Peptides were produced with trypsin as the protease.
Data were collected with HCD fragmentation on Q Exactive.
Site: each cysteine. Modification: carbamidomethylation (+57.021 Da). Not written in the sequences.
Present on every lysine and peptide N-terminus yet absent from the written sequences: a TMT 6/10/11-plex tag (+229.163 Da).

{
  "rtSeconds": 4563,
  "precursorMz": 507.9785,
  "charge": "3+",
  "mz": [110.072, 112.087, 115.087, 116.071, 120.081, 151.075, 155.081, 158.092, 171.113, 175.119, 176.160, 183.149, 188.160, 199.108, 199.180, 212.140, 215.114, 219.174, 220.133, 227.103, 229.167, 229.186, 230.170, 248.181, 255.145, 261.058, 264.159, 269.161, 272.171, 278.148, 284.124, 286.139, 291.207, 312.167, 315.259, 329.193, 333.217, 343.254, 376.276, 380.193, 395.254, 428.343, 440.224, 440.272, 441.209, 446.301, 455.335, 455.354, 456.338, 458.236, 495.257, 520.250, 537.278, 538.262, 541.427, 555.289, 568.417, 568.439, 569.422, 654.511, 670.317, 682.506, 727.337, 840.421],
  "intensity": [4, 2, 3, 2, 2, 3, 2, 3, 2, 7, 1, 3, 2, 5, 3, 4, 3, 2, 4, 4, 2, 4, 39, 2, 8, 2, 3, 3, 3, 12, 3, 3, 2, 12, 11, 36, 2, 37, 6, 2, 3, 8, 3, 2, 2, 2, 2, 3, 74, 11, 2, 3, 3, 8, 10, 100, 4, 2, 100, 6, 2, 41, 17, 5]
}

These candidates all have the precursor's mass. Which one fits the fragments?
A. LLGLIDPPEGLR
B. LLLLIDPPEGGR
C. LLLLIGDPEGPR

LLLLIGDPEGPR (C).

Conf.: very high, 99%
Fragment ions: 555.29: y5 | 569.42: b3 | 456.34: b2 | 682.51: b4 | 230.17: intact tag | 343.25: b1 | 329.19: y3 | 727.34: y7 | 278.15: y5^2 | 312.17: y3-NH3 | 315.26: a1 | 458.24: y4 | 541.43: a3 | 255.15: y2-NH3 | 428.34: a2 | 538.26: y5-NH3 | 175.12: y1 | 654.51: a4 | 840.42: y8 | 199.11: internal PE-CO | 227.10: internal PE | 158.09: y1-NH3 | 537.28: y5-H2O | 284.12: internal PEG | 286.14: internal IGD | 440.22: y4-H2O | 272.17: y2 | 670.32: y6 | 155.08: internal GP | 112.09: imm R-NH3 | 441.21: y4-NH3 | 171.11: internal IG